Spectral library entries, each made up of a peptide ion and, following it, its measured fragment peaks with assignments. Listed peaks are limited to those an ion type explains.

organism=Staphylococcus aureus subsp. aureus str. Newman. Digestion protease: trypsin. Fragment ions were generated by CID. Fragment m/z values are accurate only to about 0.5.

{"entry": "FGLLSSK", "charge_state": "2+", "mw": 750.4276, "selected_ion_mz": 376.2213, "Mz": [147.15, 177.11, 205.14, 234.11, 318.21, 321.24, 367.32, 403.32, 431.42, 432.28, 434.30, 435.36, 547.41, 548.40, 604.42], "rel_int": [32, 160, 482, 50, 262, 480, 181, 97, 84, 14, 840, 20, 999, 61, 933], "label": ["y1", "a2", "b2", "y2", "b3", "y3", "precursor-H2O++", "a4", "b4", "b4 isotope", "y4", "y4 isotope", "y5", "y5 isotope", "y6"]}
ID confidence: 99%

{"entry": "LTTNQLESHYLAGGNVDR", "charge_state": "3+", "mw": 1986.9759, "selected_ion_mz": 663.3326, "Mz": [551.39, 560.41, 592.07, 594.99, 617.34, 618.42, 642.00, 686.58, 688.34, 689.35, 716.01, 801.37, 837.08, 859.51, 869.47, 887.69], "rel_int": [80, 68, 116, 261, 332, 79, 152, 124, 451, 130, 182, 60, 230, 141, 73, 999], "label": ["y10++", "y5", "y16+++", "y11++", "y6", "y6 isotope", "b11-H2O++", "b12++", "y7", "y7 isotope", "y13++", "y8", "y15++", "a8", "b8-H2O", "y16++"]}
ID confidence: 99%